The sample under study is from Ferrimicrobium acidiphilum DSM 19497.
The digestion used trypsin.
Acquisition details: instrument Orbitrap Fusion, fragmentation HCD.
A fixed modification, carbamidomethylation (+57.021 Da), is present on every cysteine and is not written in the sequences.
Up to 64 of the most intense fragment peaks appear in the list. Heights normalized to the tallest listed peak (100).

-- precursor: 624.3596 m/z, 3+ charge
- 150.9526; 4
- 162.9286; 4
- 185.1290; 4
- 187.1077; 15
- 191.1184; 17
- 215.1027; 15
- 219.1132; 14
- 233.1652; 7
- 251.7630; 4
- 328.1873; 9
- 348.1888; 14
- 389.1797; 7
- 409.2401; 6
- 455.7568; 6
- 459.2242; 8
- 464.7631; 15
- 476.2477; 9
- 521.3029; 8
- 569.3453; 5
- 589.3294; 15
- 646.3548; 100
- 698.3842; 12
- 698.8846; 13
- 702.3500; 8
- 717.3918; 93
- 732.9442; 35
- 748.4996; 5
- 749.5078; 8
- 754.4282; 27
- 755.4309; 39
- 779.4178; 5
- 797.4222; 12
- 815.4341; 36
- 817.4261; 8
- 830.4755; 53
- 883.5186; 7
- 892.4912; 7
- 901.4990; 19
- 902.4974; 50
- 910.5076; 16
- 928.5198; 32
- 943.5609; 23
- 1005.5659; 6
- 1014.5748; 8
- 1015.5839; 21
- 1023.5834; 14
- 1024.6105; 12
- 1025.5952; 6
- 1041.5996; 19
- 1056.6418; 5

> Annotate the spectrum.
{"348.1888": "y(4)", "476.2477": "y(5)", "589.3294": "y(6)", "646.3548": "y(7)", "717.3918": "y(8)", "830.4755": "y(9)", "943.5609": "y(10)", "1056.6418": "y(11)", "732.9442": "y(15)++", "219.1132": "b(2)", "702.3500": "b(7)", "815.4341": "b(8)", "928.5198": "b(9)", "1041.5996": "b(10)", "187.1077": "y(2)-NH3", "459.2242": "y(5)-NH3", "389.1797": "b(4)-H2O", "797.4222": "b(8)-H2O", "910.5076": "b(9)-H2O", "1023.5834": "b(10)-H2O", "191.1184": "a(2)", "185.1290": "internal LA"}

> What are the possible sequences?
FASTPPTILLLAGLQGSGK (prob. 0.99)